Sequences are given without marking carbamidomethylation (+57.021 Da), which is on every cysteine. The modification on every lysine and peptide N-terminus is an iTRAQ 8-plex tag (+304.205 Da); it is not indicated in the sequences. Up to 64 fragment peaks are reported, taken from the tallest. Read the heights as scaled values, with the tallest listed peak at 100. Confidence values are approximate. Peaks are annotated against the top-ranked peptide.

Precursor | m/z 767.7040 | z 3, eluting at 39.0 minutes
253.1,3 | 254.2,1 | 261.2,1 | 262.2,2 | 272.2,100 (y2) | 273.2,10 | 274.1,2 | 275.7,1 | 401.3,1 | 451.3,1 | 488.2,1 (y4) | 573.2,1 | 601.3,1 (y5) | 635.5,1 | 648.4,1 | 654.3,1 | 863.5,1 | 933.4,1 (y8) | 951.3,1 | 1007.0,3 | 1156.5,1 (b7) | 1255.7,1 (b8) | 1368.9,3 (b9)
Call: EQNYSDDVLANM[+15.9949]ISEPR (fairly confident)
Theoretical neutral mass: 2300.0897 Da | Precursor mass error: +0.2 ppm | Explained intensity: 77% | Bond coverage: 6 of 16 | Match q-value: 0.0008 | From protein: Amyloid-beta precursor protein (App, P08592) | Location: 569-585 | Observed mass: 2300.090 Da | Residues the ladder does not order: E1-D7, A10-M12, S14-E15, P16-R17

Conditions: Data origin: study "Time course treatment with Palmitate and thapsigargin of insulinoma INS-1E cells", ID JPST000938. The biological source of the sample is Rattus rattus. Sample conditions: material: INS-1E insulinoma cells; strain: INS-1E. Protein digestion was performed with trypsin. Instrument = LTQ Orbitrap Velos; fragmentation = CID. Fragment tolerance: 0.5 m/z.